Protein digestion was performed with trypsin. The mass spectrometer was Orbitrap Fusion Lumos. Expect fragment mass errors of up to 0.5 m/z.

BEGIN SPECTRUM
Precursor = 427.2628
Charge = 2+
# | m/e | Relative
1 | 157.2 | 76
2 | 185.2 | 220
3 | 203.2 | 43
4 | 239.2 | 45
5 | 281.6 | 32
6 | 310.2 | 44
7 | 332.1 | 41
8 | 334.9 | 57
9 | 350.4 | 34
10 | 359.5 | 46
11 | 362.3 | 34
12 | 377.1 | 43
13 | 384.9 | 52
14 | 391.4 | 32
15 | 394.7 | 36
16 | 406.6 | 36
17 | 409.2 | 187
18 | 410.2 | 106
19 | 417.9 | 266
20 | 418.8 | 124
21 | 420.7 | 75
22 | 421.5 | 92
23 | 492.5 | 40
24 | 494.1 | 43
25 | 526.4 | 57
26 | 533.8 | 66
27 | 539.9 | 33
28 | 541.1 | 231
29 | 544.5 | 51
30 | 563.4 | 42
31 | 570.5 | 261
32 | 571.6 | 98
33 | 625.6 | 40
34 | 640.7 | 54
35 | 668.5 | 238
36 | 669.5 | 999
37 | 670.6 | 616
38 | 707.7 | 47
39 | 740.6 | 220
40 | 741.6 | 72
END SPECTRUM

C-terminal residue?
K, that is, lysine.

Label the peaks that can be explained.
310.2 = y2, 570.5 = y4, 669.5 = y5, 740.6 = y6, 185.2 = b2, 544.5 = b5, 526.4 = b5-H2O, 157.2 = a2, 571.6 = y4 13C, 741.6 = y6 13C

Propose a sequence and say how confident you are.
  LAVFLYK | 98%

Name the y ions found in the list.
y2, y4, y5 and y6.

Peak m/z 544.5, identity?
The peak at m/z 544.5 is b5: the first 5 residues (LAVFL), charge 1+.

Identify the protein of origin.
BURP domain-containing protein (SELMODRAFT_440226, D8R9B6), residues 1412 to 1418 (other genes whose proteins hold it: 1).